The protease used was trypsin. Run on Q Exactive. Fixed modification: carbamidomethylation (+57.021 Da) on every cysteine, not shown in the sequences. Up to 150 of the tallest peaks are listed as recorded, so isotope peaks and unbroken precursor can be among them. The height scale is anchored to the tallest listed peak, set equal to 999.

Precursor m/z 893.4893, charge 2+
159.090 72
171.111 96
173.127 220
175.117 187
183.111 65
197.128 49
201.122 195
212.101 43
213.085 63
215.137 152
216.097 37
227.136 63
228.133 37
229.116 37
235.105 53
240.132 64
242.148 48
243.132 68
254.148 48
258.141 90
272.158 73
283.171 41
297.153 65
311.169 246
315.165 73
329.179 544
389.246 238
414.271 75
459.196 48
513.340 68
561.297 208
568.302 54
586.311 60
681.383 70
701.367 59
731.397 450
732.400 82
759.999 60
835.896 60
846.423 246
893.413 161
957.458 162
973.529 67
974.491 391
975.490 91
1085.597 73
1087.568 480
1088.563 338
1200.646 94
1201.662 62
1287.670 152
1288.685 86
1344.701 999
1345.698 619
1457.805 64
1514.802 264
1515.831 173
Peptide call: SAIGIGSLLQDGLGDTIR (95%)
Modifications: none
Theoretical neutral mass: 1784.9632 Da
Mass error: +0.5 ppm
Explained intensity: 82%
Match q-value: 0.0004
Order not shown by the fragments: S1-I3, G12-L13, G14-D15, T16-I17
Labelled peaks:
175.117: y1 +R
389.246: y3 +TI
561.297: y5 +GD
731.397: y7 +GL
846.423: y8 +D
974.491: y9 +Q
1087.568: y10 +L
1200.646: y11 +L
1287.670: y12 +S
1344.701: y13 +G
1514.802: y15 +GI
272.158: b3 +SAI
329.179: b4 +G
586.311: b7 +IGS
957.458: y9-NH3
254.148: b3-H2O
311.169: b4-H2O
568.302: b7-H2O
681.383: b8-H2O
171.111: IG internal
173.127: SL-CO internal
183.111: SL-H2O internal
197.128: TI-H2O internal
201.122: SL internal
215.137: TI internal
228.133: GIG internal
240.132: IGS-H2O internal
242.148: LQ internal
258.141: IGS internal
315.165: GIGS internal
732.400: y7 M+1
975.490: y9 M+1
1088.563: y10 M+1
1345.698: y13 M+1